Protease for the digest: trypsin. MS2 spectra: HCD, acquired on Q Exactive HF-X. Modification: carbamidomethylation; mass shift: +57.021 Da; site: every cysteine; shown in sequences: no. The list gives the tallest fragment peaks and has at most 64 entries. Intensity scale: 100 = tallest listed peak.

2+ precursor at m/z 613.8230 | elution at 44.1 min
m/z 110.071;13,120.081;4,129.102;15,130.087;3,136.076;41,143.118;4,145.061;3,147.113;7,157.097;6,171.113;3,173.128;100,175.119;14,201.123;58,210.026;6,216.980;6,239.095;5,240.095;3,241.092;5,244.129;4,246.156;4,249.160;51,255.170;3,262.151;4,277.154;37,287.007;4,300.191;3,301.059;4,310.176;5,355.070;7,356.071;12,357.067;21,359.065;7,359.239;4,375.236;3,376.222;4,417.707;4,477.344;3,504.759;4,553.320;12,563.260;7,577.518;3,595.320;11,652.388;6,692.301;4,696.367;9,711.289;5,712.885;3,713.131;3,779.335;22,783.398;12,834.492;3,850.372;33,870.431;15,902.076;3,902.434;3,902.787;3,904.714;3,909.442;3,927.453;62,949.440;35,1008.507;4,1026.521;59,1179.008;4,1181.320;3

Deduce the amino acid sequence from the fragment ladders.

The neutral mass is 1225.631 Da for the 2+ precursor at m/z 613.8230.

y ladder as read from the C-terminus, with water plus a proton (19.018) as the base:
y1 175.119: +156.101 = R
y2 262.151: +87.032 = S
y3 375.236: +113.085 = L/I
y5 595.320: +220.084 = maybe G + Y; order not shown
y6 696.367: +101.047 = T
y7 783.398: +87.031 = S
y8 870.431: +87.033 = S
y9 927.453: +57.022 = G
y10 1026.521: +99.068 = V
From the end of the y ladder to the whole peptide (MH+): 200.12 = maybe L/I + S, or T + V; order not shown

b ladder, starting at 1.007 for a proton, read from the N-terminus:
b2 201.123: +200.116 = maybe L/I + S, or T + V; order not shown
b3 300.191: +99.068 = V

These singly charged ions give only part of the sequence: <200.116>VGSST<220.084>LSR. L is written for L/I.

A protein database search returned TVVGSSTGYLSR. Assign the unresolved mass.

TV accounts for the 200.116 gap (calc. 200.116).
GY accounts for the 220.084 gap (calc. 220.085).
The whole peptide comes to 1225.630 Da, against 1225.631 measured.

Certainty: high
Fragment matches:
- 175.119: y1
- 262.151: y2
- 375.236: y3
- 595.320: y5
- 696.367: y6
- 783.398: y7
- 870.431: y8
- 927.453: y9
- 1026.521: y10
- 201.123: b2
- 300.191: b3
- 909.442: y9-H2O
- 1008.507: y10-H2O
- 504.759: y10-H2O(2+)
- 173.128: a2
- 129.102: VG-CO internal
- 145.061: GS internal
- 157.097: VG internal
- 244.129: VGS internal
- 136.076: immonium Y
Further peaks fit a co-eluting peptide: YLVASEQMER/2 at m/z 613.30, with b2 277.154, b3 376.222, y4 563.260, y5 692.301, y6 779.335, y7 850.372, y8 949.440